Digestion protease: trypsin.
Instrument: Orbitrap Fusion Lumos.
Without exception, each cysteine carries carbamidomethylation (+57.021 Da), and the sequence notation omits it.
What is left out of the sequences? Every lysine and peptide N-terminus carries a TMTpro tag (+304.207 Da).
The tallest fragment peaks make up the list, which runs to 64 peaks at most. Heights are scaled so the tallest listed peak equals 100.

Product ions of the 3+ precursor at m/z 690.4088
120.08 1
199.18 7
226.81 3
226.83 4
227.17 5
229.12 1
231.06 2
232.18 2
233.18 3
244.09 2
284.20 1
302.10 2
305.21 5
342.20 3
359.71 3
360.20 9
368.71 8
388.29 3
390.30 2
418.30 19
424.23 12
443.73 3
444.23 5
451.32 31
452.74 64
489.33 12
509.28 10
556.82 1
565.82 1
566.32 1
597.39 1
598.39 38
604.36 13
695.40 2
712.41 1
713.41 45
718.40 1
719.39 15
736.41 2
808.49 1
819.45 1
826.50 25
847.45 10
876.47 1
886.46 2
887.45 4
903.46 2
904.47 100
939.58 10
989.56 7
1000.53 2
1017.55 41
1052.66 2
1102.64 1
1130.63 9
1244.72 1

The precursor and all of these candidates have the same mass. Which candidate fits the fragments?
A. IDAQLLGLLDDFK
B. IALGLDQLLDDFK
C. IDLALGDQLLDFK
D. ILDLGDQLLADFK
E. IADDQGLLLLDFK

Option E. The number of matched b and y ions is 5 for A, 5 for B, 8 for C, 5 for D and 14 for E.

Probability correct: 99%
Fragment ions: 904.47 b6 | 713.41 y3 | 1017.55 b7 | 598.39 y2 | 451.32 y1 | 826.50 y4 | 418.30 b1 | 719.39 b4 | 604.36 b3 | 489.33 b2 | 847.45 b5 | 939.58 y5 | 1130.63 b8 | 199.18 int. LL-CO | 989.56 a7 | 227.17 int. LL | 305.21 whole tag | 887.45 b6-NH3 | 342.20 int. LLD | 695.40 y3-H2O | 1052.66 y6 | 886.46 b6-H2O | 390.30 a1 | 302.10 int. ADD | 231.06 int. DD | 244.09 int. DQ | 1000.53 b7-NH3 | 229.12 int. LD | 819.45 a5 | 1102.64 a8 | 120.08 immonium F | 808.49 y4-H2O | 876.47 a6 | 284.20 int. GLL